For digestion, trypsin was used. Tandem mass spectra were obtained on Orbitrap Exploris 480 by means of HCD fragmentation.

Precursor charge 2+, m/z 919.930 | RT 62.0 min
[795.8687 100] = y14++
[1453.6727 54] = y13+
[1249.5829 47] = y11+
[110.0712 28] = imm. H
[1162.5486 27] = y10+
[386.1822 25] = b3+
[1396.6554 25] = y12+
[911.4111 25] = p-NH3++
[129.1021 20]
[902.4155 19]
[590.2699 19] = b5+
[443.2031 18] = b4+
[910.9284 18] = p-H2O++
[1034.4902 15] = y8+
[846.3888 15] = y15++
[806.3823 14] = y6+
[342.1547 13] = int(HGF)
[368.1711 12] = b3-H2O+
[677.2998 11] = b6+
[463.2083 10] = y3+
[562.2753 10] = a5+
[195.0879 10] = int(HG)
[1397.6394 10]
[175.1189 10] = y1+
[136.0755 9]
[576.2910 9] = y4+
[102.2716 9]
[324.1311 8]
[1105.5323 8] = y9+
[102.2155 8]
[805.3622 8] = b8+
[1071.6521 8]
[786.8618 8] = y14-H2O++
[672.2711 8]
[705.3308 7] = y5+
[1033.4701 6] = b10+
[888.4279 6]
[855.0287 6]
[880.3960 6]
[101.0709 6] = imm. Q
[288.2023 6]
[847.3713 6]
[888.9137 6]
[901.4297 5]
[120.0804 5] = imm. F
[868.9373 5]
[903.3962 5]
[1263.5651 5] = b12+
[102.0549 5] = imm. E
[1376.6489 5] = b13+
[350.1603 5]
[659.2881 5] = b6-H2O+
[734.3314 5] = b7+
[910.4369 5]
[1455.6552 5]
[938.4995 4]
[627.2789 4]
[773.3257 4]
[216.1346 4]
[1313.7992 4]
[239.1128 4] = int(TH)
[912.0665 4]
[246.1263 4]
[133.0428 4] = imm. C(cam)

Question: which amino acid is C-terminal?
Residue: arginine (R).

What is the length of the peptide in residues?
Its length is 16 residues.

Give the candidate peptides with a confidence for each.
1. FTHGFSGADITEIC[Carbamidomethyl]QR (secure)

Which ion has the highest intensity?
The peak at m/z 795.8687 comes from y14++, that is, the last 14 residues (HGFSGADITEICQR), charge 2+.

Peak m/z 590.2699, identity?
At m/z 590.2699: b5+, corresponding to the first 5 residues (FTHGF), charge 1+.